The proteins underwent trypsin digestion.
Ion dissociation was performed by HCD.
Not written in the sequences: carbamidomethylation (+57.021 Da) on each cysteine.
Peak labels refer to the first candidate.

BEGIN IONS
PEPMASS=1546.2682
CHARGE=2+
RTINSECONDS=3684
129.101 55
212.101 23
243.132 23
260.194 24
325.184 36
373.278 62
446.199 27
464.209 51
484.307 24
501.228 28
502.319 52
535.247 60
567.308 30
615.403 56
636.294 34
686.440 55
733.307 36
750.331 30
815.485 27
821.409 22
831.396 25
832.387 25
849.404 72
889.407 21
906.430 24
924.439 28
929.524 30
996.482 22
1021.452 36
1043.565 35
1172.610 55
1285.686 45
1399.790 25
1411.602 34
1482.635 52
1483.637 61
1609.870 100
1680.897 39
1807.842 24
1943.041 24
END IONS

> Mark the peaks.
y2 +LK	260.194
y3 +L	373.278
y4 +E	502.319
y5 +L	615.403
y6 +A	686.440
y7 +E	815.485
y8 +N	929.524
y9 +N	1043.565
y10 +E	1172.610
y11 +L	1285.686
y14 +PNI	1609.870
y15 +A	1680.897
b4	464.209
b5 +A	535.247
b6 +T	636.294
b7 +N	750.331
b8 +V	849.404
b9 +G	906.430
b10 +D	1021.452
b14	1411.602
b15 +A	1482.635
y1-H2O	129.101
y4-H2O	484.307
b4-H2O	446.199
b7-NH3	733.307
b8-H2O	831.396
b9-NH3	889.407
a8	821.409
internal-PN	212.101
internal-LE	243.132
internal-PNI	325.184
internal-PNILE	567.308
b15 M+1	1483.637

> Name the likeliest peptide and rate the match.
YGKDATNVGDEGGFAPNILENNEALELLK (99%)

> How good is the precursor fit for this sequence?
Against the calculated m/z of 1546.2646, the error is +2.4 ppm.

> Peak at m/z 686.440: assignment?
m/z 686.440 = y6; the last 6 residues (ALELLK), charge 1+.

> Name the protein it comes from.
Beta-enolase (ENO3, P13929), residues 200 to 228.